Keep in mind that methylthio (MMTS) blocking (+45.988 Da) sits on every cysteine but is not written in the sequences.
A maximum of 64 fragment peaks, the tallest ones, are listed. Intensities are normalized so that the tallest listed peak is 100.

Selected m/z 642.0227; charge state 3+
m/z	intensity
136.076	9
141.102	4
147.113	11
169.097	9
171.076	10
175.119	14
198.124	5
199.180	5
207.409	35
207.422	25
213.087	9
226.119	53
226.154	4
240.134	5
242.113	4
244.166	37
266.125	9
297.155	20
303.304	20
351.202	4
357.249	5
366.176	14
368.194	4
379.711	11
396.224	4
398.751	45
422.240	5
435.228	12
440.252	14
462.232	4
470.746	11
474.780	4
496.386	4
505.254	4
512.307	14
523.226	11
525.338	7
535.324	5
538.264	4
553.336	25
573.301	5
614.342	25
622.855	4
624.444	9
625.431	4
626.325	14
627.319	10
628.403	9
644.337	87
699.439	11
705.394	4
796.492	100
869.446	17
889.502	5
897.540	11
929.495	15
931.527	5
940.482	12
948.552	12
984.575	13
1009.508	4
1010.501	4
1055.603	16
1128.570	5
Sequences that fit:
  KQQSTAPQASTPAASLLPK: very high
Formula: C83H142N24O28
Matched intensity: 64%
Bond coverage: 11 of 18
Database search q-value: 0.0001
Peak identities:
136.076	9	?
141.102	4	AP-CO internal
147.113	11	y1
169.097	9	AP internal
171.076	10	?
175.119	14	?
198.124	5	PQ-CO internal
199.180	5	?
207.409	35	?
207.422	25	?
213.087	9	?
226.119	53	PQ internal
226.154	4	y2-H2O
240.134	5	b2-NH3
242.113	4	?
244.166	37	y2
266.125	9	?
297.155	20	APQ internal
303.304	20	?
351.202	4	?
357.249	5	y3
366.176	14	?
368.194	4	b3-NH3
379.711	11	?
396.224	4	?
398.751	45	y8(2+)
422.240	5	?
435.228	12	b8(2+)
440.252	14	PAASL internal
462.232	4	b9-NH3(2+)
470.746	11	b9(2+)
474.780	4	?
496.386	4	?
505.254	4	b10-H2O(2+)
512.307	14	?
523.226	11	?
525.338	7	?
535.324	5	?
538.264	4	?
553.336	25	PAASLL internal
573.301	5	b5
614.342	25	?
622.855	4	?
624.444	9	?
625.431	4	?
626.325	14	b6-H2O
627.319	10	?
628.403	9	y6
644.337	87	b6
699.439	11	y7
705.394	4	?
796.492	100	y8
869.446	17	b8
889.502	5	?
897.540	11	y9
929.495	15	?
931.527	5	?
940.482	12	b9
948.552	12	?
984.575	13	y10
1009.508	4	b10-H2O
1010.501	4	?
1055.603	16	y11
1128.570	5	b11

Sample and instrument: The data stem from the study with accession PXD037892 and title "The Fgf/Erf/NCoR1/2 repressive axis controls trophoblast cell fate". Species: Mus musculus. The sample: strain: TSGFP trophoblast stem cell line; material: trophoblast stem cells; genotype: Tbl1x-3xFlag overexpression; treatment: PD0325901; dose: 3 µM; extract: anti-FLAG co-immunoprecipitation of nuclear extract, on-bead digest; method: Q Exactive HF. For digestion, trypsin was used. The peptide ions were fragmented by HCD.